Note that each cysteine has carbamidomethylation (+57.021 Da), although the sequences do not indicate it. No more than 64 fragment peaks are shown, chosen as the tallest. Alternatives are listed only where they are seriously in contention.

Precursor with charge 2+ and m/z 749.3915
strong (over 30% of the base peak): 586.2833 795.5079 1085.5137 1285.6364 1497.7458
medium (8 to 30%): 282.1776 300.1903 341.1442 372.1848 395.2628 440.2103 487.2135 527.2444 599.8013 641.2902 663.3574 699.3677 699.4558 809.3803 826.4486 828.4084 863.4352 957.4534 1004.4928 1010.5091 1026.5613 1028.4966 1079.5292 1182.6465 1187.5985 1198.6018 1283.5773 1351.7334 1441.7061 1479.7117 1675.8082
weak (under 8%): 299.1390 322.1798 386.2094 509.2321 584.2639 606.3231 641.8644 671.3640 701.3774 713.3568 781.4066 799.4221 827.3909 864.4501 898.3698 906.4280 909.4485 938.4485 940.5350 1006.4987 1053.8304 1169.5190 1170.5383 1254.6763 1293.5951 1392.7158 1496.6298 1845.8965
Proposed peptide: LVSIGAEEIVDGN(-nh3)AK
Est. probability: 70%
Competing matches: other (30%)
Neutral mass: 1496.768 Da
Fragment ions: y4+ 372.1848; y5+ 487.2135; y6+ 586.2833; y7+ 699.3677; y8+ 828.4084; y9+ 957.4534; y10+ 1028.4966; y11+ 1085.5137; y12+ 1198.6018; y12++ 599.8013; y13+ 1285.6364; b3+ 300.1903; b8+ 799.4221; b3-H2O+ 282.1776; b4-H2O+ 395.2628; b8-H2O+ 781.4066

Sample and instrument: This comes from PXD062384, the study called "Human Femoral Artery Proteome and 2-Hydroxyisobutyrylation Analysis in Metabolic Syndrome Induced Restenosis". Species sampled: Homo sapiens. Proteolysis was carried out with trypsin. The spectra were recorded on timsTOF Pro. Where isotope peaks gave a fragment's charge, it was converted to its singly charged m/z.